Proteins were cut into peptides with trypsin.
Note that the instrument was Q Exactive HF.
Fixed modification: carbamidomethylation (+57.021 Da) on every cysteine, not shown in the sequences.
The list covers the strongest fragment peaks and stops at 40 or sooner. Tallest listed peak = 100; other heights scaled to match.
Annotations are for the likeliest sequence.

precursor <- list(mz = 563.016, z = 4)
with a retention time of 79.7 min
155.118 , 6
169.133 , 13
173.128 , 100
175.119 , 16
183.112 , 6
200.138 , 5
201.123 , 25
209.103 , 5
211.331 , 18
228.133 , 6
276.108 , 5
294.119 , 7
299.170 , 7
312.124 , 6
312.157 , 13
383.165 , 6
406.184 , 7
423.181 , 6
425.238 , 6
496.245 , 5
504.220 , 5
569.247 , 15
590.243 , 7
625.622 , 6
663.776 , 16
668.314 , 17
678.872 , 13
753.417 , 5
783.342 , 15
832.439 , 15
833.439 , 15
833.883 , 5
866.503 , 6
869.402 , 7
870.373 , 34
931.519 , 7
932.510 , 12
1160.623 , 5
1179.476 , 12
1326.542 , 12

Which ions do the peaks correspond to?
173.128: a2
175.119: y1
183.112: b2-H2O
200.138: internal-LN-CO
201.123: b2
209.103: internal-HA
228.133: internal-LN
299.170: internal-ALN
383.165: y6-H2O²⁺
406.184: y3
504.220: y8²⁺
569.247: y4
590.243: y10²⁺
625.622: y16³⁺
663.776: y11²⁺
668.314: y5
783.342: y6
833.883: y14²⁺
869.402: y15²⁺
870.373: y7
1179.476: y10
1326.542: y11

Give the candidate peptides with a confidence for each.
TVSSHALNIFGDHSDVYACR
Confidence: almost certain

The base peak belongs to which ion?
m/z 173.128 represents a2, namely the first 2 residues (TV), charge 1+, minus CO.